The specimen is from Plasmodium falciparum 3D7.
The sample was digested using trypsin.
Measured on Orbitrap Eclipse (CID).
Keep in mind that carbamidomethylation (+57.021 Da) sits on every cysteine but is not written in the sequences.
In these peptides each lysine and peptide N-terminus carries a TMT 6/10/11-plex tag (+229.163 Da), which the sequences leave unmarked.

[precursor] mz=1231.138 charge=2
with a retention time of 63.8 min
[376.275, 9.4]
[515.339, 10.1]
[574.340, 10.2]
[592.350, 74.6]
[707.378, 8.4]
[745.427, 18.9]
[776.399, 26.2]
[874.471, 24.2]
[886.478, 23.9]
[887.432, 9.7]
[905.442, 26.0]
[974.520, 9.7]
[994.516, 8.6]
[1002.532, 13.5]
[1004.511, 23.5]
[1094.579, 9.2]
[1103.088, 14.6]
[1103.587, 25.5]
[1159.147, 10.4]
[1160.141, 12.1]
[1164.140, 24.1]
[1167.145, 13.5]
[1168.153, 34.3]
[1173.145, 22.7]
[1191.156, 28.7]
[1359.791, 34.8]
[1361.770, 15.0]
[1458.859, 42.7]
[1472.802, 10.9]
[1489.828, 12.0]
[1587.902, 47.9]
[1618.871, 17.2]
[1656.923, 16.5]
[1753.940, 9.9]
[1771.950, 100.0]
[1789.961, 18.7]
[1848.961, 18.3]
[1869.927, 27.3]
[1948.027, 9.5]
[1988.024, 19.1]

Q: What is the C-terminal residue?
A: K (lysine).

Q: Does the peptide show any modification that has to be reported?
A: Affirmative: phosphorylation on S11.

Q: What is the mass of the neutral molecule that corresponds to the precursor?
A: 2460.261 Da, obtained as 2 × (m/z − 1.00728).

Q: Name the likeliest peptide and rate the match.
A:
- SVVTEEQKVES[Phospho]DSEK	99%

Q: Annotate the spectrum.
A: 376.275 y1, 515.339 b3, 574.340 y3-H2O, 592.350 y3, 707.378 y4, 745.427 b5, 776.399 y5-H3PO4, 874.471 b6, 886.478 b12-H3PO4(2+), 905.442 y6-H3PO4, 974.520 y13-H3PO4(2+), 994.516 b14-H3PO4(2+), 1002.532 b7, 1004.511 y7-H3PO4, 1359.791 b8, 1361.770 y8-H3PO4, 1458.859 b9, 1489.828 y9-H3PO4, 1587.902 b10, 1618.871 y10-H3PO4, 1656.923 b11-H3PO4, 1771.950 b12-H3PO4, 1848.961 y12-H3PO4, 1869.927 b12, 1948.027 y13-H3PO4, 1988.024 b14-H3PO4

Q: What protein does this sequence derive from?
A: Glycophorin-binding protein 130 (GBP130, Q8I6U8), residues 125 to 139.